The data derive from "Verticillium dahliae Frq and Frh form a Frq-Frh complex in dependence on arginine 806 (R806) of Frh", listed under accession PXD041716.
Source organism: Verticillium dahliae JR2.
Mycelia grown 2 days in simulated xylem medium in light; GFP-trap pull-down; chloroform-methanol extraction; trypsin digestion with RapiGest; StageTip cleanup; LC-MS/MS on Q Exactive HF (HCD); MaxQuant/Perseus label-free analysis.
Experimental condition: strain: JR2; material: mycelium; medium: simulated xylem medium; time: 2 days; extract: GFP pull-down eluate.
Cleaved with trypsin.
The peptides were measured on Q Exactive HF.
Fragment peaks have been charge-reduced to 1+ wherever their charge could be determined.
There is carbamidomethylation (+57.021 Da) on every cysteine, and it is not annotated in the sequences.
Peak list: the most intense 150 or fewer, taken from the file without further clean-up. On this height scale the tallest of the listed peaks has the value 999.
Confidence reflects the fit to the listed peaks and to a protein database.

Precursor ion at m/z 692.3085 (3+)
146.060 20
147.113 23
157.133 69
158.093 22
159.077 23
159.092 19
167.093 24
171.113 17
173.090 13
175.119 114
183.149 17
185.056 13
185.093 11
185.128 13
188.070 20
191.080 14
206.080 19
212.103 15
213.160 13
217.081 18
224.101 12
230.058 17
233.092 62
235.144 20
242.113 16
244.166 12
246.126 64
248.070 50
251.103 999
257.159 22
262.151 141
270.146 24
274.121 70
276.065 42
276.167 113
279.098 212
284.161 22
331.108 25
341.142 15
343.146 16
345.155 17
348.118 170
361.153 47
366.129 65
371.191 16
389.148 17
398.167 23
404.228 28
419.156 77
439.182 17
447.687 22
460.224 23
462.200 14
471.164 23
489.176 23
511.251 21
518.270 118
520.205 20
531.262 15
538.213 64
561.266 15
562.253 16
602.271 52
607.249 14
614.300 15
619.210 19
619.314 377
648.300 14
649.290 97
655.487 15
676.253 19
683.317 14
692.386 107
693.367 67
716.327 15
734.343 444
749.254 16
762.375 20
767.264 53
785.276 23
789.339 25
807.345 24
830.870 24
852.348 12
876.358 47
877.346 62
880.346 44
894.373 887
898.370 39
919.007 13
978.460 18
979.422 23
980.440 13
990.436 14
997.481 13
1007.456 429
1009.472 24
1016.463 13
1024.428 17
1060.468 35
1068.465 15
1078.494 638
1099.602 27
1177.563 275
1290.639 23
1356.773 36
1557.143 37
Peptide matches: {"DYSATSCIVALCDTNQTR": "99%"}
Elemental formula: C83H135N25O33S2
Monoisotopic mass: 2073.9096 Da
Matched intensity: 79%
Bonds covered: 15 of 17
Peak annotations:
| m/z | ion |
|---|---|
| 157.133 | internal AL-28 |
| 158.093 | y1-17 |
| 159.077 | internal SA |
| 171.113 | internal VA |
| 173.090 | internal AT |
| 175.119 | y1 |
| 185.128 | internal AL |
| 213.160 | internal IV |
| 217.081 | internal DT |
| 230.058 | internal SC-18 |
| 246.126 | internal CI-28 |
| 248.070 | internal SC |
| 251.103 | a2 |
| 274.121 | internal CI |
| 276.065 | internal CD |
| 276.167 | y2 |
| 279.098 | b2 |
| 343.146 | internal SCI-18 |
| 348.118 | b3-18 |
| 361.153 | internal SCI |
| 366.129 | b3 |
| 389.148 | internal LCD |
| 404.228 | y3 |
| 419.156 | b4-18 |
| 439.182 | y7-17(2+) |
| 447.687 | y7(2+) |
| 460.224 | internal SCIV |
| 462.200 | internal TSCI |
| 518.270 | y4 |
| 520.205 | b5-18 |
| 538.213 | b5 |
| 619.314 | y5 |
| 716.327 | y6-18 |
| 734.343 | y6 |
| 767.264 | b7-18 |
| 785.276 | b7 |
| 876.358 | y7-18 |
| 877.346 | y7-17 |
| 880.346 | b8-18 |
| 894.373 | y7 |
| 979.422 | b9-18 |
| 980.440 | y17(2+) |
| 990.436 | y8-17 |
| 1007.456 | y8 |
| 1068.465 | b10 |
| 1078.494 | y9 |
| 1177.563 | y10 |
| 1290.639 | y11 |